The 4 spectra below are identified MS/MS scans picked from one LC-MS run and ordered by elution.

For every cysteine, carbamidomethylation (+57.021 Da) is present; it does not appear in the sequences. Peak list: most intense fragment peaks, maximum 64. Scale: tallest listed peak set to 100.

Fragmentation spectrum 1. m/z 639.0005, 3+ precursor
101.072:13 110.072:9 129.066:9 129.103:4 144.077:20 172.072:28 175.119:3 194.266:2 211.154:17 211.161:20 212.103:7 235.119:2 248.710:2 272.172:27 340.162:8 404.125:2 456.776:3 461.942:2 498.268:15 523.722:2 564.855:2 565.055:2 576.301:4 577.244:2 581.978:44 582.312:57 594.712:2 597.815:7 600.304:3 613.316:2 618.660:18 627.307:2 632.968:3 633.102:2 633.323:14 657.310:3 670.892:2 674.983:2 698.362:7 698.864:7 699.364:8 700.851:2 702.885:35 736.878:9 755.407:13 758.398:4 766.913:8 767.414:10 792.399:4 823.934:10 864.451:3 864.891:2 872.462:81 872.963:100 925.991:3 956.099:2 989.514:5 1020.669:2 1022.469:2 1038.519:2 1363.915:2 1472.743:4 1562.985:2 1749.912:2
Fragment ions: y1 (175.12); y2 (272.17); y4 (498.27); y5 (627.31); y6 (755.41); y9 (1038.52); y10²⁺ (597.82); y12²⁺ (702.89); y13²⁺ (766.91); y14²⁺ (823.93); y15²⁺ (872.46); y15³⁺ (581.98); b1 (172.07); y13-NH3²⁺ (758.40); b12-NH3²⁺ (700.85); a1 (144.08); parent-NH3³⁺ (633.32); PNQ internal (340.16); Imm-Q (101.07); y15³⁺ isotope (582.31); y13²⁺ isotope (767.41); y15²⁺ isotope (872.96)
Sequence: (+43.01)-QPNQPLRPADKEPEPR
Assignment confidence: 0.99
Precursor mass error: +4.6 ppm; Organism: Homo sapiens

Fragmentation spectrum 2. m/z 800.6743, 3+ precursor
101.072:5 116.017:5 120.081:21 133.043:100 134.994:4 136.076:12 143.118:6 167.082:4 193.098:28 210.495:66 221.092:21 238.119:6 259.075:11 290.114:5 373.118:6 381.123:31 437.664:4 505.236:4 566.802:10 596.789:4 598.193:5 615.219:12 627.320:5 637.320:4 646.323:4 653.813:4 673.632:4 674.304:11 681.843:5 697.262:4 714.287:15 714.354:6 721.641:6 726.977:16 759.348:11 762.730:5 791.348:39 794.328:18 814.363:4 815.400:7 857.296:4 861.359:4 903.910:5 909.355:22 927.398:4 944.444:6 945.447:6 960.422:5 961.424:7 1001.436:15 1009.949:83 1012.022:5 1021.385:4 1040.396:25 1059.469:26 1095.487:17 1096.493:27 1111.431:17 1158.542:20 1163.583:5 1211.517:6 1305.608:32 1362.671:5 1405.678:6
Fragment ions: y5 (627.32); y6 (714.35); y7 (815.40); y8 (944.44); y9 (1059.47); y10 (1158.54); y11 (1305.61); y15²⁺ (903.91); y16²⁺ (961.42); y17²⁺ (1009.95); y17³⁺ (673.63); y18³⁺ (726.98); b2 (221.09); b3 (381.12); y17-NH3²⁺ (1001.44); a2 (193.10); CPD internal (373.12); PDCNQ internal (615.22); PDCNQV internal (714.29); Imm-Q (101.07); Imm-F (120.08); Imm-C(cam) (133.04); Imm-Y (136.08); y8 isotope (945.45)
Sequence: GYCPDCNQVFVDETSTQNHK isolated at M+1
Assignment confidence: 0.90
Organism: Homo sapiens

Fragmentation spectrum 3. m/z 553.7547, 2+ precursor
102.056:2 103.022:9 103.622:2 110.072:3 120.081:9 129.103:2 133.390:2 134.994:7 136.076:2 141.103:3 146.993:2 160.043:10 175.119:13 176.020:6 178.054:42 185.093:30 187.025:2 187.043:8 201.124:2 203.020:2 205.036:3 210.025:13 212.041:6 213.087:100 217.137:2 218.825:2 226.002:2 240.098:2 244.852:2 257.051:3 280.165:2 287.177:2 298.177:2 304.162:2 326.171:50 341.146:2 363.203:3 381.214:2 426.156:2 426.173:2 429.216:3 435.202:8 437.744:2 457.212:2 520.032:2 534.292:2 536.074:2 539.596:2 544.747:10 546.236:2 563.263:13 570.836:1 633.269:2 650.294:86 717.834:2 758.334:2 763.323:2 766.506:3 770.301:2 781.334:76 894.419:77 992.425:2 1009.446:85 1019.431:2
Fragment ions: y1 (175.12); y2 (304.16); y3 (435.20); y4 (563.26); y5 (650.29); y6 (781.33); y7 (894.42); y8 (1009.45); b2 (213.09); b3 (326.17); b4 (457.21); y4-NH3 (546.24); y5-NH3 (633.27); y6-H2O (763.32); y8-NH3 (992.43); a2 (185.09); a3 (298.18); a4 (429.22); parent-H2O²⁺ (544.75); Imm-E (102.06)
Sequence: PDLMSQMER
Assignment confidence: 0.99
Precursor mass error: +4.7 ppm; Organism: Homo sapiens

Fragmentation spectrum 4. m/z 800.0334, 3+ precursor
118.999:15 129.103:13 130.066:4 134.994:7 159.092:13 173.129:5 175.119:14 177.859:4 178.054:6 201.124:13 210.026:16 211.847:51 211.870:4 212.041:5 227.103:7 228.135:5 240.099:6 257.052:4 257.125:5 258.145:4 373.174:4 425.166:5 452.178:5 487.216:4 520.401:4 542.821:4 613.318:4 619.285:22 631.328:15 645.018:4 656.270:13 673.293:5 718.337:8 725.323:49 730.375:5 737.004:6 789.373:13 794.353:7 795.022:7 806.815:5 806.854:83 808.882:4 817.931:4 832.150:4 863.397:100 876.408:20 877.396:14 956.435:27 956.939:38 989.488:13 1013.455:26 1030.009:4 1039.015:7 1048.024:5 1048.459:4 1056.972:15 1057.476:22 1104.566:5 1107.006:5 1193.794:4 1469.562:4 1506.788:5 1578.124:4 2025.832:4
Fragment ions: y1 (175.12); y5 (631.33); y10²⁺ (619.29); y12²⁺ (725.32); y13²⁺ (806.85); y14²⁺ (863.40); y15²⁺ (956.44); y16²⁺ (1013.46); y17²⁺ (1056.97); b4 (373.17); b5 (487.22); b6 (673.29); y5-H2O (613.32); y17-NH3²⁺ (1048.46); b6-NH3 (656.27); a3 (258.15); parent-NH3³⁺ (794.35); IS-CO internal (173.13); IS internal (201.12); Imm-W (159.09); y15²⁺ isotope (956.94); y17²⁺ isotope (1057.48)
Sequence: GDISNWIYPDEYQADGRQDR
Assignment confidence: 0.90
Precursor mass error: +6.8 ppm; Organism: Homo sapiens

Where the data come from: The sample was prepared from Homo sapiens. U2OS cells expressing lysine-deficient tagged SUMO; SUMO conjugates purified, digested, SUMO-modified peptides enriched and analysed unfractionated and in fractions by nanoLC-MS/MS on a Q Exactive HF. The digesting enzyme was trypsin. Fragmented using HCD.